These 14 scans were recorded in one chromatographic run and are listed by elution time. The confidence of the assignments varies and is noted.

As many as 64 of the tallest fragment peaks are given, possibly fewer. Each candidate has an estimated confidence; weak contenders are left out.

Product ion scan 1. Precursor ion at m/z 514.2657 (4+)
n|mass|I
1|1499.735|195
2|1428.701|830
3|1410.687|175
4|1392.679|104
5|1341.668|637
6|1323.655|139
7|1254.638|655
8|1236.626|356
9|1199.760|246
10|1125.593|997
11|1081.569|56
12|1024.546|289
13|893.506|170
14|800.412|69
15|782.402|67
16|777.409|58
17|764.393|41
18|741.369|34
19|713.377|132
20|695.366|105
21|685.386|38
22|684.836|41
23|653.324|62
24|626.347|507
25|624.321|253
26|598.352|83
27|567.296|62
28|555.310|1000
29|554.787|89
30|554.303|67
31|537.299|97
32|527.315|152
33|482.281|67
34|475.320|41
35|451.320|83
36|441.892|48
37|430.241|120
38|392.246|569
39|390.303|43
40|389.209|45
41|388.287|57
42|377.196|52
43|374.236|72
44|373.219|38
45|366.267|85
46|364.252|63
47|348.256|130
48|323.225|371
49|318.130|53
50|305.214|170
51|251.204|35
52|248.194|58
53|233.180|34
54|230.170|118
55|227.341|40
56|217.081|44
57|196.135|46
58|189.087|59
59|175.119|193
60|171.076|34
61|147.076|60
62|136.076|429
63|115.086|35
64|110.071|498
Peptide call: (tmtpro)-SYASSETMVR(me)GHGPTR
ID confidence: probable
Precursor error: +0.1 ppm | Explained intensity: 82% | Taxon: Rattus norvegicus | Measured neutral mass: 2053.034 Da
Assignments:
y1	175.119
y3	373.219
y4	430.241
y5	567.296
y6	624.321
y8	893.506
y9	1024.546
y10	1125.593
y11	1254.638
y12	1341.668
y13	1428.701
y14	1499.735
b1	392.246
b2	555.310
b3	626.347
b4	713.377
b5	800.412
y7-NH3	777.409
y7-NH3++	389.209
y10-NH3++	554.787
y11-H2O	1236.626
y12-H2O	1323.655
y13-H2O	1410.687
y14-H2O++	741.369
b2-H2O	537.299
b4-H2O	695.366
b5-H2O	782.402
a1	364.252
a2	527.315
a3	598.352
a4	685.386
SE-CO internal	189.087
SE internal	217.081
SET internal	318.130
H immonium	110.071
Y immonium	136.076
tag ion	305.214

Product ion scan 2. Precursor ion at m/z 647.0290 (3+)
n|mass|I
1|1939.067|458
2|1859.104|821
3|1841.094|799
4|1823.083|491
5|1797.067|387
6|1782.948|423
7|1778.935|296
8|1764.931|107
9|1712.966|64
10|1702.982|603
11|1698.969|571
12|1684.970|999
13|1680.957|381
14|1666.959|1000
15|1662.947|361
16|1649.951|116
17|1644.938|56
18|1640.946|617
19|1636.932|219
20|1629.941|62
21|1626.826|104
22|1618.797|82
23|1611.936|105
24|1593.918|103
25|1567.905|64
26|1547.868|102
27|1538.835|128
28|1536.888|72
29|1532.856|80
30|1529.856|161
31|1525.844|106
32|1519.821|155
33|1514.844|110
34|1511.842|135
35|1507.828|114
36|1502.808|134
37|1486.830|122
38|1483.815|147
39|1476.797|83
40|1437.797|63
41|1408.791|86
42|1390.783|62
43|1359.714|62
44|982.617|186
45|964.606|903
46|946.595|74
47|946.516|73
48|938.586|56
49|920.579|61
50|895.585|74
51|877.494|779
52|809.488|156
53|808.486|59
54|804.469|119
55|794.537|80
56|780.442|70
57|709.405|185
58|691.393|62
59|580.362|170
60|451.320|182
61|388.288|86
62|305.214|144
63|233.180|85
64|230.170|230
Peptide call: (tmtpro)-GK(tmtpro)TS(ph)PAEEK(tmtpro)
ID confidence: secure
Precursor error: +0.3 ppm | Explained intensity: 22% | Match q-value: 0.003 | Measured neutral mass: 1938.065 Da
Assignments:
y1	451.320
y2	580.362
y3	709.405
y4	780.442
y5	877.494
b2	794.537
b3	895.585
b7	1359.714
y3-H2O	691.393
y6-H3PO4	946.516
b4-H3PO4	964.606
b8-H3PO4	1390.783
p	1939.067
tag ion	305.214

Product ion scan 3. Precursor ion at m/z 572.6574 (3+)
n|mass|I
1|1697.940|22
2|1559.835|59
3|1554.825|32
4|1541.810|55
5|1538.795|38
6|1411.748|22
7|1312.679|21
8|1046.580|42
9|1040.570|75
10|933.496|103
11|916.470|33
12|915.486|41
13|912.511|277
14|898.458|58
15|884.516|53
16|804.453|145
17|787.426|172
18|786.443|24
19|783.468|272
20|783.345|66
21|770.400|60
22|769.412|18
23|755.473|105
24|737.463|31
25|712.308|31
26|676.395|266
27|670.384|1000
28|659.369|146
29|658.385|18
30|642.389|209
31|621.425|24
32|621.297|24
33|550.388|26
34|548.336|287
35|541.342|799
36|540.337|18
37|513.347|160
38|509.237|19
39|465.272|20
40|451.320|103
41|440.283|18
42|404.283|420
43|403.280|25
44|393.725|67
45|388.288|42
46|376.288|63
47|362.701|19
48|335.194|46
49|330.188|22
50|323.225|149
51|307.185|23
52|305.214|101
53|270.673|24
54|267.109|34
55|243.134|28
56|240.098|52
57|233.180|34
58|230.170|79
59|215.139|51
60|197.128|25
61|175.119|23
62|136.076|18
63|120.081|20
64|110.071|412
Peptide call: (tmtpro)-VHELEQQN(-nh3)K(tmtpro)
ID confidence: favoured
Measured neutral mass: 1714.950 Da
Assignments:
y1	451.320
y2	548.336
y3	676.395
y4	804.453
y5	933.496
y6	1046.580
y8	1312.679
b1	404.283
b2	541.342
b3	670.384
b4	783.468
b5	912.511
b6	1040.570
y3-H2O	658.385
y3-NH3	659.369
y3-NH3++	330.188
y4-H2O	786.443
y4-NH3	787.426
y5-H2O	915.486
y5-NH3	916.470
a1	376.288
a2	513.347
a3	642.389
a4	755.473
a5	884.516
EL-CO internal	215.139
EL internal	243.134
HE internal	267.109
HELE internal	509.237
H immonium	110.071
tag ion	305.214

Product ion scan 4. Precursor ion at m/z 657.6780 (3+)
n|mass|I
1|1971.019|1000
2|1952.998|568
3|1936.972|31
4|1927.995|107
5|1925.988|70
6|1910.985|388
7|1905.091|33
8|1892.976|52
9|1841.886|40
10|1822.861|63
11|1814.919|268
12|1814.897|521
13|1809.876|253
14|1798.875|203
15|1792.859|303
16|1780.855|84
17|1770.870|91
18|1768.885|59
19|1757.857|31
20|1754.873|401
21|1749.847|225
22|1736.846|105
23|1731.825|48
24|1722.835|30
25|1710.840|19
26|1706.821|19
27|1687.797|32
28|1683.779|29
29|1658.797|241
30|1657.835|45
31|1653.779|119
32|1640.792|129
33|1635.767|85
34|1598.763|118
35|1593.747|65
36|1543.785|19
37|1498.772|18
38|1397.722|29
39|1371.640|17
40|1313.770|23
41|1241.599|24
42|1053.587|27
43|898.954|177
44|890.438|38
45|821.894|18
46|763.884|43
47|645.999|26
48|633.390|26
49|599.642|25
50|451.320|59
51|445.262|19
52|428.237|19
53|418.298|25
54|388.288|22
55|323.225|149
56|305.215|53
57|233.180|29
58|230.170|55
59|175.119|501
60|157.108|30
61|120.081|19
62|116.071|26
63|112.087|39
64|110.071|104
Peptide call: (tmtpro)-LSQIGVENTEENRR with a sodium ion in place of a proton (+21.982 Da); the site is not settled
ID confidence: uncertain
Measured neutral mass: 1970.012 Da
Assignments:
y1	175.119
y3	445.262
b1	418.298
b3	633.390
b7	1053.587
b10	1397.722
b12	1640.792
b13++	898.954
y1-H2O	157.108
y3-NH3	428.237
b13-NH3++	890.438
p	1971.019
R-NH3 immonium	112.087
tag ion	305.215

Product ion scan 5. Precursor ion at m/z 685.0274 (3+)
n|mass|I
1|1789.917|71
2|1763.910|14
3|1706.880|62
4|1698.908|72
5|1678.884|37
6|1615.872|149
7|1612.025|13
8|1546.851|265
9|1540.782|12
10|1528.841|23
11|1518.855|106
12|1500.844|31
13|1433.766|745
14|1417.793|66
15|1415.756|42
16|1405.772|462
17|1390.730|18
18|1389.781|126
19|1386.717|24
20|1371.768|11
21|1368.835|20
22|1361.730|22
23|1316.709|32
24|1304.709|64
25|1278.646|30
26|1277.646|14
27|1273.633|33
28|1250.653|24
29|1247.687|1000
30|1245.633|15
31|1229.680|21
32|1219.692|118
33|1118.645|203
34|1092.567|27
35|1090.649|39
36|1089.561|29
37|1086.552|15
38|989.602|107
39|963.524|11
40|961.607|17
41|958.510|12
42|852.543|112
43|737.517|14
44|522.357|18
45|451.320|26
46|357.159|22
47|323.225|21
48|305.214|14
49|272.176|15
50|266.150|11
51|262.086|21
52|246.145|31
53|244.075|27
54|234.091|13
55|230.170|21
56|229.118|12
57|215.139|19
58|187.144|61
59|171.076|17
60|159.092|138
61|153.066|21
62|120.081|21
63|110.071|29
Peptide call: (tmtpro)-K(tmtpro)DHEEWIC(cam)TIN
ID confidence: secure
Precursor error: +0.4 ppm | Explained intensity: 78% | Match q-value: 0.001 | Taxon: Rattus norvegicus | Measured neutral mass: 2052.060 Da | Cleavage: one end was not made by the enzyme
Assignments:
y2	246.145
b1	737.517
b2	852.543
b3	989.602
b4	1118.645
b5	1247.687
b6	1433.766
b7	1546.851
b8	1706.880
y2-NH3	229.118
b5-H2O	1229.680
b6-H2O	1415.756
b7-H2O	1528.841
b9-H2O	1789.917
a3	961.607
a4	1090.649
a5	1219.692
a6	1405.772
a7	1518.855
a8	1678.884
TI-CO internal	187.144
TI internal	215.139
C(cam)T-CO internal	234.091
C(cam)T-H2O internal	244.075
C(cam)T internal	262.086
H immonium	110.071
W immonium	159.092
tag ion	305.214

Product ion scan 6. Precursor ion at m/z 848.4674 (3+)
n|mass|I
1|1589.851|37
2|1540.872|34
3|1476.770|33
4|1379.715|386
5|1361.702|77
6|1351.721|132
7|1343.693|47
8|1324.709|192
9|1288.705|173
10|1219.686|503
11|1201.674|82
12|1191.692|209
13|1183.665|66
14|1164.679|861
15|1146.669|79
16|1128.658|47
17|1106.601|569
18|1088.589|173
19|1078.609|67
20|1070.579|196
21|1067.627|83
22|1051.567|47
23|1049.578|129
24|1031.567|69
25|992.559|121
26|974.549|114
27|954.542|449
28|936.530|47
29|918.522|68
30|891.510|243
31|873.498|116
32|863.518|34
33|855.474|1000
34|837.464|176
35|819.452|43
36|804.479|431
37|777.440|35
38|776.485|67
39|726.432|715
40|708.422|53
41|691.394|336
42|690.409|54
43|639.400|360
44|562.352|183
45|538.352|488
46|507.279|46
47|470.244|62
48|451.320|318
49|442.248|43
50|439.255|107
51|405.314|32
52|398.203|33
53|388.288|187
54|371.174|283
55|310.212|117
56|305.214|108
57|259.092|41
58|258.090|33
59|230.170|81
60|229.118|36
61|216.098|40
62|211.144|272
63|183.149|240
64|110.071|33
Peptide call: K(tmtpro)EELSTGGLC(cam)PLVESTSK(tmtpro)
ID confidence: secure
Precursor error: -0.2 ppm | Explained intensity: 89% | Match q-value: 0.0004 | Measured neutral mass: 2542.380 Da
Assignments:
y1	451.320
y2	538.352
y3	639.400
y4	726.432
y5	855.474
y6	954.542
y7	1067.627
y8	1164.679
y9	1324.709
b2	562.352
b3	691.394
b4	804.479
b5	891.510
b6	992.559
b7	1049.578
b8	1106.601
b9	1219.686
b10	1379.715
b11	1476.770
b12	1589.851
y4-H2O	708.422
y5-H2O	837.464
y6-H2O	936.530
y8-H2O	1146.669
b5-H2O	873.498
b6-H2O	974.549
b7-H2O	1031.567
b8-H2O	1088.589
b9-H2O	1201.674
b10-H2O	1361.702
a1	405.314
a4	776.485
a5	863.518
a8	1078.609
a9	1191.692
a10	1351.721
PL-CO internal	183.149
PL internal	211.144
TGG internal	216.098
VE internal	229.118
C(cam)P internal	258.090
EE internal	259.092
PLV internal	310.212
LC(cam)P internal	371.174
PLVE internal	439.255
C(cam)PLV internal	470.244
tag ion	305.214

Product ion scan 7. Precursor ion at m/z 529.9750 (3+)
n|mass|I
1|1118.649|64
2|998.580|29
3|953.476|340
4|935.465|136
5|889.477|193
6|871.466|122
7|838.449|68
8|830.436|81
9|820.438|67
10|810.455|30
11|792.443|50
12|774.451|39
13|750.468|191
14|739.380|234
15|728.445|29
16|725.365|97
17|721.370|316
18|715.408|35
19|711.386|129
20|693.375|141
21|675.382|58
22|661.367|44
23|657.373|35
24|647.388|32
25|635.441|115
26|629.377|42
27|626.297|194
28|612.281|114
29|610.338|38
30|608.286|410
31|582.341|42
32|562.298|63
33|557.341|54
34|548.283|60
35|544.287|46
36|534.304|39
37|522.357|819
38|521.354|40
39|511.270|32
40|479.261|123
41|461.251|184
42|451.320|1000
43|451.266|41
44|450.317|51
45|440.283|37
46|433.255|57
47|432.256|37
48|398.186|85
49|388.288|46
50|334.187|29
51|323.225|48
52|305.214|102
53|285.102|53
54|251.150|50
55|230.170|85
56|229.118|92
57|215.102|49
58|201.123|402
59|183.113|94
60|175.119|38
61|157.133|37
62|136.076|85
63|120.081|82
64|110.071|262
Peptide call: EVLHM(ox)LVDLAK(tmtpro)
ID confidence: secure
Precursor error: +0.3 ppm | Explained intensity: 75% | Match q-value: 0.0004 | Taxon: Rattus norvegicus | Measured neutral mass: 1586.903 Da
Assignments:
y1	451.320
y2	522.357
y3	635.441
y4	750.468
b2	229.118
b4	479.261
b5	626.297
b6	739.380
b7	838.449
b8	953.476
b4-H2O	461.251
b5-CH4SO	562.298
b5-H2O	608.286
b6-CH4SO	675.382
b6-H2O	721.370
b7-CH4SO	774.451
b7-H2O	820.438
b8-CH4SO	889.477
b8-H2O	935.465
a2	201.123
a4	451.266
a6	711.386
a7	810.455
VD internal	215.102
LH internal	251.150
HM(ox) internal	285.102
LHM(ox) internal	398.186
LHM(ox)L internal	511.270
H immonium	110.071
tag ion	305.214

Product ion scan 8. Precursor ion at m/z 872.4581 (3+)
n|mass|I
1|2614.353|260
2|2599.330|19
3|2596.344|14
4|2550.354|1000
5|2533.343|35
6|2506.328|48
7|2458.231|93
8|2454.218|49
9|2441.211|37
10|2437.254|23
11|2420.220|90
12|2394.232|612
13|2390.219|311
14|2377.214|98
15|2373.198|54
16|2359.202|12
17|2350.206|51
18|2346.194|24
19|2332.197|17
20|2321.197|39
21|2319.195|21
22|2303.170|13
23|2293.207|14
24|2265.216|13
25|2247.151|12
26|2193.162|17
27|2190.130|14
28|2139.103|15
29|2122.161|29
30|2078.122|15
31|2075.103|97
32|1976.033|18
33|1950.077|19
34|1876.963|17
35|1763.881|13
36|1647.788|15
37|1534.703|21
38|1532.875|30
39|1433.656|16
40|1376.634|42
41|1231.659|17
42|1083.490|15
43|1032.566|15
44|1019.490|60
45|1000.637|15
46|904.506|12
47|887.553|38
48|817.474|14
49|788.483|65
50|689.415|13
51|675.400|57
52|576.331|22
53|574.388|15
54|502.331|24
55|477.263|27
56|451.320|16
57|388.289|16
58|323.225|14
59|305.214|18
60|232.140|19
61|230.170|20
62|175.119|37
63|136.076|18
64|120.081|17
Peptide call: (tmtpro)-GDVVIVLTGW(diox)RPGSGFTNTM(ox)R
ID confidence: outside chance
Other possibilities: (tmtpro)-GDVVIVLTGW(diox)RP(ox)GSGFTNTMR (outside chance)
The fragments leave the site open.
Measured neutral mass: 2614.352 Da
Assignments for the leading candidate:
y1	175.119
y10	1083.490
y19	2139.103
b2	477.263
b3	576.331
b4	675.400
b5	788.483
b6	887.553
b7	1000.637
b11	1532.875
b18	2193.162
y10-CH4SO	1019.490
y16-CH4SO	1763.881
y17-CH4SO	1876.963
y18-CH4SO	1976.033
y19-CH4SO	2075.103
y20-CH4SO	2190.130
F immonium	120.081
tag ion	305.214

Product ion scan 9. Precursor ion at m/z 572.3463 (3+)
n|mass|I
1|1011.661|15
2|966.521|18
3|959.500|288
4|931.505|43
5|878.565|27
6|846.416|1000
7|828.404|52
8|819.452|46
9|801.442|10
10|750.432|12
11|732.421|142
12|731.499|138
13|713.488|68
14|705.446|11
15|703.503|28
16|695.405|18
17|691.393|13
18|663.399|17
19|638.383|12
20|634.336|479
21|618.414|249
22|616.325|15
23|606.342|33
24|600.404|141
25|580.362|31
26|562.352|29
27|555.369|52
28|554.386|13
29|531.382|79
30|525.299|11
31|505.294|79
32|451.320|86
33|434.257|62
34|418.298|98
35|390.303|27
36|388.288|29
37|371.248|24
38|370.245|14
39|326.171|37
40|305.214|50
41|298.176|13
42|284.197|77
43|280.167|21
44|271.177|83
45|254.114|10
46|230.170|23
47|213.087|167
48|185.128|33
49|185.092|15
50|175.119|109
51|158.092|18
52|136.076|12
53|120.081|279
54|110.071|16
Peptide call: (tmtpro)-IISIFSST(-h2o)EK(tmtpro)
ID confidence: favoured
Other possibilities: (tmtpro)-IISIFSS(-h2o)TEK(tmtpro) (outside chance)
The fragments leave the site open.
Taxon: Rattus norvegicus | Measured neutral mass: 1714.017 Da
Assignments for the leading candidate:
y1	451.320
y2	580.362
y3	663.399
y4	750.432
b1	418.298
b2	531.382
b3	618.414
b4	731.499
b5	878.565
y2-H2O	562.352
y4-H2O	732.421
y5-H2O	819.452
y6-H2O	966.521
b3-H2O	600.404
b4-H2O	713.488
a1	390.303
a4	703.503
F immonium	120.081
tag ion	305.214

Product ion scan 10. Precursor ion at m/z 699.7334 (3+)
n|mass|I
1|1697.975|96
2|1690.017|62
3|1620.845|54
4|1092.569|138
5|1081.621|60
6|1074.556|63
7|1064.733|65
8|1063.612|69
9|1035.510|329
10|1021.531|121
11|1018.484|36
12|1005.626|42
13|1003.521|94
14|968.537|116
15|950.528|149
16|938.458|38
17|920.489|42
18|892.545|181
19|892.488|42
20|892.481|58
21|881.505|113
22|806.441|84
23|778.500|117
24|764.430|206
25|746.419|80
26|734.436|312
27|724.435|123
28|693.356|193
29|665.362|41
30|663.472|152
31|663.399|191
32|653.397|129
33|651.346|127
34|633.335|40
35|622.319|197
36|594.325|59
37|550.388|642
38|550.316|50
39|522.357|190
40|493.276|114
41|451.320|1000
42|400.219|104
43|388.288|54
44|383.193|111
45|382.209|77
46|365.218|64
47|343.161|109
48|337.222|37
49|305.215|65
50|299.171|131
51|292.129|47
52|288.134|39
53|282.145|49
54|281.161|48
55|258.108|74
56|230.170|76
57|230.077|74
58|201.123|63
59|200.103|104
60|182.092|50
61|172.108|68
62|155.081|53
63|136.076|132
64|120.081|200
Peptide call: QAVTPPGLQEAINDLVK(tmtpro)
ID confidence: secure
Precursor error: -0.9 ppm | Explained intensity: 61% | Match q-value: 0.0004 | Taxon: Rattus norvegicus | Measured neutral mass: 2096.178 Da
Assignments:
y1	451.320
y2	550.388
y3	663.472
y4	778.500
y5	892.545
y6	1005.626
y13	1697.975
b2	200.103
b3	299.171
b4	400.219
b6	594.325
b7	651.346
b8	764.430
b9	892.488
b10	1021.531
b11	1092.569
b2-H2O	182.092
b3-H2O	281.161
b3-NH3	282.145
b4-H2O	382.209
b4-NH3	383.193
b7-H2O	633.335
b8-H2O	746.419
b10-H2O	1003.521
b11-H2O	1074.556
a2	172.108
PG internal	155.081
VT internal	201.123
ND internal	230.077
QE internal	258.108
IND internal	343.161
PPGL internal	365.218
PPGLQ internal	493.276
PPGLQE internal	622.319
tag ion	305.215

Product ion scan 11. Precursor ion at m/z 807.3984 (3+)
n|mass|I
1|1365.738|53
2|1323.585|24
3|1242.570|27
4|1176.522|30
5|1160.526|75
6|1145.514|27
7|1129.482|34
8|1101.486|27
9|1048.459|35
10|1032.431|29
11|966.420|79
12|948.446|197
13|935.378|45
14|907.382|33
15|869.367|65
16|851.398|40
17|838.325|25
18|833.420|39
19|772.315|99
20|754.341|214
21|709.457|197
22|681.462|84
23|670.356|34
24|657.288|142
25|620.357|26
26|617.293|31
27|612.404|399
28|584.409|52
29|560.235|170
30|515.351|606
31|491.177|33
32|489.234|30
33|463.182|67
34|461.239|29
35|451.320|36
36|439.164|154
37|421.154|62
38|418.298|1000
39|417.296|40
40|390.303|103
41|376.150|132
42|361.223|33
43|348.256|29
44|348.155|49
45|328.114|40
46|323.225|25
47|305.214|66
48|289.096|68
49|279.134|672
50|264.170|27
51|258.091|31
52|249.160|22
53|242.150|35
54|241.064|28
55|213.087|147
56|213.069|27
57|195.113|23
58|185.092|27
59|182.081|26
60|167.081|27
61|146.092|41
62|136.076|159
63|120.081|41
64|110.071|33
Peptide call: (tmtpro)-LPPPPPPSYDPDYIQC(cam)PY
ID confidence: probable
Precursor error: +0.1 ppm | Explained intensity: 74% | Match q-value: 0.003 | Taxon: Rattus norvegicus | Measured neutral mass: 2419.173 Da | Cleavage: one end was not made by the enzyme
Assignments:
y1	182.081
y2	279.134
y3	439.164
b1	418.298
b2	515.351
b3	612.404
b4	709.457
b10	1365.738
y3-H2O	421.154
a1	390.303
a3	584.409
a4	681.462
PS-H2O internal	167.081
PS internal	185.092
PP internal	195.113
DP internal	213.087
IQ internal	242.150
C(cam)P internal	258.091
QC(cam) internal	289.096
DPD internal	328.114
PSY internal	348.155
YDP internal	376.150
PSYD internal	463.182
PDYI internal	489.234
YDPD internal	491.177
PPSYD internal	560.235
PDYIQ internal	617.293
PPPSYD internal	657.288
Y immonium	136.076
tag ion	305.214

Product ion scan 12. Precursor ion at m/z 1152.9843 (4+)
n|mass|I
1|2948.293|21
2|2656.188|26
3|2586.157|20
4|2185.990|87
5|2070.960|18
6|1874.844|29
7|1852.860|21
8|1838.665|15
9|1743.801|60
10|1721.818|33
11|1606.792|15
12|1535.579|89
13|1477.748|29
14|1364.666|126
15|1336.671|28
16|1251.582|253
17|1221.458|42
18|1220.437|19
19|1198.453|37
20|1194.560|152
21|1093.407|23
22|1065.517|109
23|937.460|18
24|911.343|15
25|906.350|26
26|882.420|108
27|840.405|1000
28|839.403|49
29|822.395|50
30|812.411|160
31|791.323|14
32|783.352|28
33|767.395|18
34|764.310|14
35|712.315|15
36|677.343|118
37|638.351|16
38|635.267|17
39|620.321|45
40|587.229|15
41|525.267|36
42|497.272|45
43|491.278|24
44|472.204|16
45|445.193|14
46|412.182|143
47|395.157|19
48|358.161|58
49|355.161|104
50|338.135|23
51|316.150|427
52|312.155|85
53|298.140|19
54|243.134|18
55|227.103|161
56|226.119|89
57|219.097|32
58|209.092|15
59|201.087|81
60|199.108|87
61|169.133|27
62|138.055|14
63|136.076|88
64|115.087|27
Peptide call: (tmtpro)-GEEGYPQEGILEDMPVDPSSEAYEM(ox)PSEEGYQDYEPEA plus a sodium ion in place of a proton (+21.982 Da), site not determined
ID confidence: outside chance
Measured neutral mass: 4607.908 Da
Assignments:
y2	219.097
y3	316.150
y4	445.193
y9	1093.407
y13	1535.579
b2	491.278
b3	620.321
b4	677.343
b5	840.405
b6	937.460
b7	1065.517
b8	1194.560
b9	1251.582
b10	1364.666
b11	1477.748
b12	1606.792
b13	1721.818
b14	1852.860
y2-H2O	201.087
y3-H2O	298.140
b5-H2O	822.395
a5	812.411
a10	1336.671
EP-CO internal	199.108
EP-H2O internal	209.092
PQ internal	226.119
EP internal	227.103
LE internal	243.134
PVD internal	312.155
PQE internal	355.161
LED internal	358.161
PQEG internal	412.182
PSSEA internal	472.204
PQEGI internal	525.267
PSSEAY internal	635.267
PQEGIL internal	638.351
Y immonium	136.076

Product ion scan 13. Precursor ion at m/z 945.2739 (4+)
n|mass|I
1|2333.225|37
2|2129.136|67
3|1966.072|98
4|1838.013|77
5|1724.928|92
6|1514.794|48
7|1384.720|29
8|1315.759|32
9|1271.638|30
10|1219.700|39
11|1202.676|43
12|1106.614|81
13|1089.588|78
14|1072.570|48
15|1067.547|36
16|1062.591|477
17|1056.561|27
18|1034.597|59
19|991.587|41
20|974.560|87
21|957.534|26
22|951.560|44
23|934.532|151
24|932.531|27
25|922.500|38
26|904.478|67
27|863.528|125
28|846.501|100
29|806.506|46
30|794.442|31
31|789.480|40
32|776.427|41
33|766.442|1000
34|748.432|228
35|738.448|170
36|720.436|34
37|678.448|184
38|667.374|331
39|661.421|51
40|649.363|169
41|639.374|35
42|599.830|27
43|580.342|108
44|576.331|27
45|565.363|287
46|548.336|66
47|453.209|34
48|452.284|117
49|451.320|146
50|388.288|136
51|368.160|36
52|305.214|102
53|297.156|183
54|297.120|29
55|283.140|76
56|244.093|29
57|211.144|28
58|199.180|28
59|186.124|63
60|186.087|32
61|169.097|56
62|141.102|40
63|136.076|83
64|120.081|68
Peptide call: (tmtpro)-FQSVPAQPGQT(-h2o)SPLLQYFGILLDQGQLNK(tmtpro)
ID confidence: uncertain
Other possibilities: (tmtpro)-FQSVPAQPGQTS(-h2o)PLLQYFGILLDQGQLNK(tmtpro) (outside chance)
The fragments leave the site open.
Measured neutral mass: 3777.066 Da
Assignments for the leading candidate:
y1	451.320
y2	565.363
y3	678.448
y4	806.506
y5	863.528
y6	991.587
y7	1106.614
y8	1219.700
b1	452.284
b2	580.342
b3	667.374
b4	766.442
b6	934.532
b7	1062.591
b12	1514.794
b14	1724.928
b15	1838.013
b16	1966.072
b17	2129.136
b19	2333.225
y2-NH3	548.336
y3-NH3	661.421
y4-NH3	789.480
y5-NH3	846.501
y6-NH3	974.560
y7-NH3	1089.588
y8-NH3	1202.676
y9-NH3	1315.759
b3-H2O	649.363
b4-H2O	748.432
a3	639.374
a4	738.448
a7	1034.597
PA-CO internal	141.102
PA internal	169.097
GQ internal	186.087
PL internal	211.144
DQ internal	244.093
QPG internal	283.140
PAQ internal	297.156
YFG internal	368.160
PGQT(-h2o)S internal	453.209
F immonium	120.081
Y immonium	136.076
tag ion	305.214

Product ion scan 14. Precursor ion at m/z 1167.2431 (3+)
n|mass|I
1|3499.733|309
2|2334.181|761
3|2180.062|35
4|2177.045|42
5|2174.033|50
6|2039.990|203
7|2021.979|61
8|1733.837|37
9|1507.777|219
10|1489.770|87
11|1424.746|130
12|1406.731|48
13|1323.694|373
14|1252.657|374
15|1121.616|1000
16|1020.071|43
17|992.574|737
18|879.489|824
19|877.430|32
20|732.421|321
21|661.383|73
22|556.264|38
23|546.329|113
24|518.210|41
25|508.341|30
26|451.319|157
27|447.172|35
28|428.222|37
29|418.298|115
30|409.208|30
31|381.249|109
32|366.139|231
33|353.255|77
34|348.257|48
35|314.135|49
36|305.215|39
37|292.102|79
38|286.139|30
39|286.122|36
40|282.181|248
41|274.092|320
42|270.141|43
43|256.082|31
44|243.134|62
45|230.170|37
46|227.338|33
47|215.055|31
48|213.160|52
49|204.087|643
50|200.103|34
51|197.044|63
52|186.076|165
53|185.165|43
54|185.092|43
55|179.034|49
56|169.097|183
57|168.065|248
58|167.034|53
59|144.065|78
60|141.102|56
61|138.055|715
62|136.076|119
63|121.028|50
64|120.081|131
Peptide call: (tmtpro)-INEAFIEMATTEDAQAAVDYYTTTPALVF
ID confidence: probable
Precursor error: -0.1 ppm | Explained intensity: 57% | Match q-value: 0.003 | Taxon: Rattus norvegicus | Measured neutral mass: 3498.707 Da | Cleavage: one end was not made by the enzyme
Assignments:
y5	546.329
y20	2177.045
b1	418.298
b3	661.383
b4	732.421
b5	879.489
b6	992.574
b7	1121.616
b8	1252.657
b9	1323.694
b10	1424.746
b16	2039.990
b10-H2O	1406.731
b11-H2O	1507.777
b16-H2O	2021.979
p	3499.733
PA-CO internal	141.102
PA internal	169.097
LV-CO internal	185.165
AQ internal	200.103
LV internal	213.160
IE internal	243.134
PAL internal	282.181
AVD internal	286.139
PALV internal	381.249
TTED internal	447.172
F immonium	120.081
Y immonium	136.076
tag ion	305.215

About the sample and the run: Sample species: Rattus norvegicus. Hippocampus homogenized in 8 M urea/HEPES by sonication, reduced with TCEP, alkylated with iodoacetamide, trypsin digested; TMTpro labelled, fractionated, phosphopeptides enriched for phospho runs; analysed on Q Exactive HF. Sample conditions: material: hippocampus; time: young adult (8 weeks old at start); tmt mix: ethanol gavage and water gavage rats; fraction: 22. Cleavage enzyme: trypsin. Spectra were acquired on Q Exactive HF.